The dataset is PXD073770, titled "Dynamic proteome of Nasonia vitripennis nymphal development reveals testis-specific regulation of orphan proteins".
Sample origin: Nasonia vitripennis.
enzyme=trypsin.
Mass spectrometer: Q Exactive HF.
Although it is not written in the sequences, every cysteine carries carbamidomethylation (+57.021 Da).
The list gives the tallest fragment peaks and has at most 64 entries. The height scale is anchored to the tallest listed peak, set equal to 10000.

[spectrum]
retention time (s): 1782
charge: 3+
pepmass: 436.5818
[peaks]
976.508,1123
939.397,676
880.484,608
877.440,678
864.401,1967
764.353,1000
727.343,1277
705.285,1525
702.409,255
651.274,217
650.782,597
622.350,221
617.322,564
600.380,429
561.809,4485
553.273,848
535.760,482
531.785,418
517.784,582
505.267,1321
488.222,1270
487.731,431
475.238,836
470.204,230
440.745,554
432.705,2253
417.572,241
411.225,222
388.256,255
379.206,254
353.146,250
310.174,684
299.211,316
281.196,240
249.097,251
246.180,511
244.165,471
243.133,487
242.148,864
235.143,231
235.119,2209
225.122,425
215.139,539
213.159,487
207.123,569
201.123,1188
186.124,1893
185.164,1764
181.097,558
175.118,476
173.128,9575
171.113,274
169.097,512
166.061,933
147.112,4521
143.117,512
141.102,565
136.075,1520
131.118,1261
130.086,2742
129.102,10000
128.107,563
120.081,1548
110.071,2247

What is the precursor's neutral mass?
By the relation M = (m/z − 1.00728) × 3, M is 1306.724 Da.

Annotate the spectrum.
y1 +K 147.112, y2 +V 246.180, y7 880.484, y7(2+) 440.745, y8(2+) +E 505.267, y9(2+) +L 561.809, y10(3+) +K 417.572, b2 +GK 186.124, b3 +L 299.211, b8(2+) 475.238, b9(2+) +I 531.785, y1-18 129.102, y1-17 130.086, b2-17 169.097, b3-18 281.196, b3-18(2+) 141.102, b4-17 411.225, imm Y 136.075

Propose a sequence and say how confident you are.
1. GKLESYRDIVK, probability 99%